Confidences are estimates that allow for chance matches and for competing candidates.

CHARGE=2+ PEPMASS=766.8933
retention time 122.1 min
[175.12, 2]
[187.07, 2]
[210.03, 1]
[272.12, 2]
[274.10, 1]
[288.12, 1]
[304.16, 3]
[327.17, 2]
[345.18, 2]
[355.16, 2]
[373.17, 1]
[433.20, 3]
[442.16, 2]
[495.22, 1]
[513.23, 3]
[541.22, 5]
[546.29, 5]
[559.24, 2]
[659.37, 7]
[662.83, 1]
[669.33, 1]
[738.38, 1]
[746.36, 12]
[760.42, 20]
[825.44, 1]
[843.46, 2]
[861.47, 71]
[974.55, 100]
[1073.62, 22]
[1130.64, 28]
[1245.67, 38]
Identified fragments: 175.12 [y1], 304.16 [y2], 433.20 [y3], 546.29 [y4], 659.37 [y5], 760.42 [y6], 861.47 [y7], 974.55 [y8], 1073.62 [y9], 1130.64 [y10], 1245.67 [y11], 187.07 [b2], 288.12 [b3], 559.24 [b6], 843.46 [y7-H2O], 442.16 [b5-H2O], 541.22 [b6-H2O], 272.12 [int. N[Deamidated]GV], 274.10 [int. TN[Deamidated]G], 373.17 [int. TN[Deamidated]GV]
Suggested sequence: ADTN[Deamidated]GVITTLLEER, probability 99%
Modifications: deamidation on N4 | Monoisotopic mass: 1531.7730 Da | Precursor error: -0.6 ppm | Protein match: Uncharacterized protein (CHLRE_10g424450v5, A8ICB0) | Position in protein: 296-309 | Species: Chlamydomonas reinhardtii | Residues the ladder does not order: A1-D2

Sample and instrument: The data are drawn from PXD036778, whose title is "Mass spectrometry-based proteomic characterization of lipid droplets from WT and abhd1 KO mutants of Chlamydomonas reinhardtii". The material is from Chlamydomonas reinhardtii. Sample details: material: isolated lipid droplets; treatment: nitrogen starvation; genotype: abhd1-1 knockout. Digest: trypsin. MS/MS acquired on Q Exactive HF.